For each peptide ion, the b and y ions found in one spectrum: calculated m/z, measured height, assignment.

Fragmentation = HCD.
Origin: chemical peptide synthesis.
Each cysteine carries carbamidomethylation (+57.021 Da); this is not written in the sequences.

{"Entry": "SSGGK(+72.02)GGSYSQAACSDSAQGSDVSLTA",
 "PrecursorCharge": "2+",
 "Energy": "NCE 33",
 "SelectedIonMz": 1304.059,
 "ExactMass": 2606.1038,
 "peaks": [[191.103,1000,"y(2)"],[289.114,183,"b(4)"],[489.230,336,"b(5)"],[546.252,205,"b(6)"],[603.273,246,"b(7)"],[1068.459,427,"b(11)"],[1139.496,351,"b(12)"],[1210.533,450,"b(13)"]]}

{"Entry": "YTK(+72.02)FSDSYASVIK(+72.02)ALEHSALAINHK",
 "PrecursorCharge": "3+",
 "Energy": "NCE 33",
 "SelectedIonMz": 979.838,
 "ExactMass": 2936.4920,
 "peaks": [[147.113,758,"y(1)"],[284.172,530,"y(2)"],[398.215,627,"y(3)"],[465.234,761,"b(3)"],[582.336,608,"y(5)"],[766.457,400,"y(7)"],[808.960,505,"y(14)^2"],[853.489,467,"y(8)"],[858.494,761,"y(15)^2"],[902.010,364,"y(16)^2"],[1119.591,854,"y(10)"],[1120.089,496,"y(20)^2"],[1163.605,547,"y(21)^2"],[1237.140,607,"y(22)^2"],[1303.712,1000,"y(12)"],[1503.828,559,"y(13)"],[1616.912,577,"y(14)"]]}

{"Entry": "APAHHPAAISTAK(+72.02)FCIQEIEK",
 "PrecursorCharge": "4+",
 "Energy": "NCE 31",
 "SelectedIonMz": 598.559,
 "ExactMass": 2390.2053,
 "peaks": [[147.113,882,"y(1)"],[169.097,258,"b(2)"],[240.134,145,"b(3)"],[323.674,67,"y(5)^2"],[341.675,104,"b(7)^2"],[377.193,729,"b(4)"],[380.216,83,"y(6)^2"],[389.239,313,"y(3)"],[433.735,631,"b(9)^2"],[442.570,169,"b(13)^3"],[477.251,705,"b(10)^2"],[491.593,99,"b(14)^3"],[514.252,499,"b(5)"],[518.282,928,"y(4)"],[527.775,946,"b(11)^2"],[533.766,190,"y(8)^2"],[563.294,294,"b(12)^2"],[570.631,147,"y(14)^3"],[633.824,121,"y(9)^2"],[646.341,714,"y(5)"],[663.352,788,"b(13)^2"],[682.342,159,"b(7)"],[736.886,665,"b(14)^2"],[753.379,637,"b(8)"],[759.425,1000,"y(6)"],[774.063,42,"y(20)^3"],[866.463,364,"b(9)"],[953.495,84,"b(10)"],[1125.580,238,"b(12)"]]}

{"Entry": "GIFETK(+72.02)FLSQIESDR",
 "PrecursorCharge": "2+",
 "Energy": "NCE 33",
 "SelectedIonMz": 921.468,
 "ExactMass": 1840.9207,
 "peaks": [[171.113,110,"b(2)"],[175.119,385,"y(1)"],[290.146,22,"y(2)"],[318.181,133,"b(3)"],[377.178,267,"y(3)"],[447.224,50,"b(4)"],[448.232,23,"b(7)^2"],[506.221,250,"y(4)"],[548.271,60,"b(5)"],[619.305,165,"y(5)"],[698.359,25,"y(11)^2"],[747.363,167,"y(6)"],[748.388,68,"b(6)"],[834.395,775,"y(7)"],[836.415,36,"y(13)^2"],[895.456,47,"b(7)"],[947.479,619,"y(8)"],[1094.548,1000,"y(9)"],[1294.664,419,"y(10)"],[1395.711,384,"y(11)"],[1524.754,173,"y(12)"],[1671.822,43,"y(13)"]]}

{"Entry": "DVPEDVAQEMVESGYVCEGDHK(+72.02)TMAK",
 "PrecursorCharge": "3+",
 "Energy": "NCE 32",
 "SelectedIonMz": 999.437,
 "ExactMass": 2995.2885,
 "peaks": [[147.113,695,"y(1)"],[215.103,478,"b(2)"],[218.150,344,"y(2)"],[312.155,67,"b(3)"],[349.190,179,"y(3)"],[394.210,127,"y(6)^2"],[441.198,1000,"b(4)"],[450.238,116,"y(4)"],[480.234,189,"y(8)^2"],[556.225,39,"b(5)"],[650.354,158,"y(5)"],[726.330,65,"b(7)"],[787.413,185,"y(6)"],[902.440,150,"y(7)"],[959.461,259,"y(8)"],[1510.667,33,"y(12)"],[1567.688,29,"y(13)"]]}

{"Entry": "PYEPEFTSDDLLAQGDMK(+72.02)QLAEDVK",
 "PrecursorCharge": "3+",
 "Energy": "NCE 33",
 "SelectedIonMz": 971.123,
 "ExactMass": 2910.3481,
 "peaks": [[147.113,689,"y(1)"],[246.181,496,"y(2)"],[261.123,234,"b(2)"],[361.208,286,"y(3)"],[390.166,613,"b(3)"],[490.251,340,"y(4)"],[561.288,521,"y(5)"],[616.261,310,"b(5)"],[674.372,491,"y(6)"],[763.330,390,"b(6)"],[802.430,479,"y(7)"],[864.377,264,"b(7)"],[1002.547,386,"y(8)"],[1133.587,293,"y(9)"],[1148.554,307,"y(20)^2"],[1181.463,1000,"b(10)"],[1248.614,250,"y(10)"],[1294.547,648,"b(11)"],[1305.635,903,"y(11)"],[1504.731,317,"y(13)"]]}

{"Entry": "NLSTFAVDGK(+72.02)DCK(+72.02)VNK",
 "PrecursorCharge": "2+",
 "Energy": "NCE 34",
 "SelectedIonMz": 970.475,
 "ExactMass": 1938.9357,
 "peaks": [[147.113,239,"y(1)"],[228.134,1000,"b(2)"],[261.156,386,"y(2)"],[315.166,120,"b(3)"],[360.224,209,"y(3)"],[560.340,198,"y(4)"],[563.282,46,"b(5)"],[634.320,78,"b(6)"],[1092.535,66,"y(8)"]]}

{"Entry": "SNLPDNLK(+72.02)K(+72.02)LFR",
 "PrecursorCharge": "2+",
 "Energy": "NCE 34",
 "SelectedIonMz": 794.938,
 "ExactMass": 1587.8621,
 "peaks": [[175.119,150,"y(1)"],[202.082,793,"b(2)"],[315.166,60,"b(3)"],[322.187,125,"y(2)"],[412.219,31,"b(4)"],[435.271,105,"y(3)"],[474.797,9,"y(6)^2"],[635.388,199,"y(4)"],[637.859,296,"y(9)^2"],[694.401,35,"y(10)^2"],[754.373,13,"b(7)"],[835.504,286,"y(5)"],[948.588,112,"y(6)"],[1062.631,253,"y(7)"],[1154.605,21,"b(9)"],[1177.658,219,"y(8)"],[1274.710,1000,"y(9)"],[1387.794,29,"y(10)"]]}

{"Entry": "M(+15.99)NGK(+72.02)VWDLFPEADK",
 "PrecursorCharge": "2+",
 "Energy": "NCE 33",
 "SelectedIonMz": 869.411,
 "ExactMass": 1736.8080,
 "peaks": [[147.113,145,"y(1)"],[262.086,215,"b(2)"],[262.140,82,"y(2)"],[319.107,227,"b(3)"],[333.177,170,"y(3)"],[460.203,45,"b(7)^2"],[462.219,49,"y(4)"],[519.223,190,"b(4)"],[559.272,1000,"y(5)"],[618.292,38,"b(5)"],[706.341,217,"y(6)"],[804.371,25,"b(6)"],[819.425,127,"y(7)"],[919.398,25,"b(7)"],[934.452,145,"y(8)"],[1120.531,395,"y(9)"],[1219.599,186,"y(10)"],[1419.715,42,"y(11)"],[1476.737,54,"y(12)"]]}

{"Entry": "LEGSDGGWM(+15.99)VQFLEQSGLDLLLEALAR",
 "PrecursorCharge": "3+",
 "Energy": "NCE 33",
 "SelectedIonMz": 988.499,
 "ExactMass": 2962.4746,
 "peaks": [[175.119,1000,"y(1)"],[243.134,242,"b(2)"],[246.156,161,"y(2)"],[300.155,512,"b(3)"],[359.240,140,"y(3)"],[430.277,208,"y(4)"],[672.404,214,"y(6)"],[785.488,83,"y(7)"]]}

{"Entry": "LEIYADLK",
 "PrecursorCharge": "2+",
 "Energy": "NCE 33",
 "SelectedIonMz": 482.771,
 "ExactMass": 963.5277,
 "peaks": [[147.113,425,"y(1)"],[243.134,1000,"b(2)"],[260.197,725,"y(2)"],[356.218,52,"b(3)"],[375.224,316,"y(3)"],[446.261,383,"y(4)"],[609.324,752,"y(5)"],[705.345,31,"b(6)"],[722.408,780,"y(6)"],[851.451,354,"y(7)"]]}

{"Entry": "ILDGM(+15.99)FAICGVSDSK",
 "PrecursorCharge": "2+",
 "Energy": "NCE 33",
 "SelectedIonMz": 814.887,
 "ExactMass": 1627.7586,
 "peaks": [[147.113,403,"y(1)"],[227.175,402,"b(2)"],[234.145,764,"y(2)"],[342.202,242,"b(3)"],[349.172,199,"y(3)"],[399.224,163,"b(4)"],[436.204,1000,"y(4)"],[535.272,156,"y(5)"],[592.294,891,"y(6)"],[764.365,87,"b(7)"],[1280.601,394,"b(12)"],[1287.571,71,"y(12)"],[1395.628,718,"b(13)"]]}

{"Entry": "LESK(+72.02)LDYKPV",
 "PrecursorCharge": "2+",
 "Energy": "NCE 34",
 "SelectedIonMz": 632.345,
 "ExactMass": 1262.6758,
 "peaks": [[118.086,9,"y(1)"],[215.139,1000,"y(2)"],[243.134,227,"b(2)"],[311.166,11,"y(5)^2"],[330.166,29,"b(3)"],[343.234,112,"y(3)"],[467.766,16,"y(7)^2"],[506.297,48,"y(4)"],[530.282,38,"b(4)"],[621.324,72,"y(5)"],[734.408,85,"y(6)"],[758.393,29,"b(6)"],[921.456,16,"b(7)"],[934.524,17,"y(7)"],[1021.556,114,"y(8)"],[1150.599,22,"y(9)"]]}